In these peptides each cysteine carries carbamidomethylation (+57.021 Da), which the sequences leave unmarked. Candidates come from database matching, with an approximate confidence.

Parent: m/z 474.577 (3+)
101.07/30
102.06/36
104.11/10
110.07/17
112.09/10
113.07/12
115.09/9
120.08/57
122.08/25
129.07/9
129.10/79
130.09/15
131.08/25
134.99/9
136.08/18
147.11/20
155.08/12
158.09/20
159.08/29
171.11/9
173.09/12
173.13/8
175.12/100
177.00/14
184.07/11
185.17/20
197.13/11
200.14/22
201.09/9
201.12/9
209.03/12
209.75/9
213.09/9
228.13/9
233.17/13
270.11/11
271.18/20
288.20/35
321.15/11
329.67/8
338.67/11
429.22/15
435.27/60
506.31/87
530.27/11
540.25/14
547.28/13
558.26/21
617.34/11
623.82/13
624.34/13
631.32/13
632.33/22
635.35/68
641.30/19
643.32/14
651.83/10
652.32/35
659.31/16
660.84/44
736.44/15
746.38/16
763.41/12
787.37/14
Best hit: TGNRETQEAFIR (confidence 99%)
Molecular formula: C59H96N20O21; Calculated monoisotopic mass: 1420.7059 Da; Backbone bonds with an ion: 10 of 11; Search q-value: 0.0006; Measured neutral mass: 1420.709 Da
Assigned peaks:
* 101.07 = imm(Q)
* 102.06 = imm(E)
* 112.09 = imm(R-NH3)
* 120.08 = imm(F)
* 131.08 = a2
* 158.09 = y1-NH3
* 159.08 = b2
* 173.09 = int EA-CO
* 175.12 = y1
* 201.09 = int EA
* 271.18 = y2-NH3
* 288.20 = y2
* 321.15 = b6-H2O++
* 429.22 = b4
* 435.27 = y3
* 506.31 = y4
* 530.27 = a5
* 540.25 = b5-H2O
* 558.26 = b5
* 617.34 = y5-H2O
* 623.82 = y10-NH3++
* 631.32 = a6
* 632.33 = y10++
* 635.35 = y5
* 641.30 = b6-H2O
* 651.83 = y11-H2O++
* 652.32 = y11-NH3++
* 659.31 = b6
* 660.84 = y11++
* 746.38 = y6-NH3
* 763.41 = y6
* 787.37 = b7

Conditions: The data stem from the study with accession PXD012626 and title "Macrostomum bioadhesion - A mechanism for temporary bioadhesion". The sample derives from Macrostomum lignano. Experimental condition: strain: DV1. The protease used was trypsin. Tandem mass spectra were obtained on Q Exactive by means of HCD fragmentation.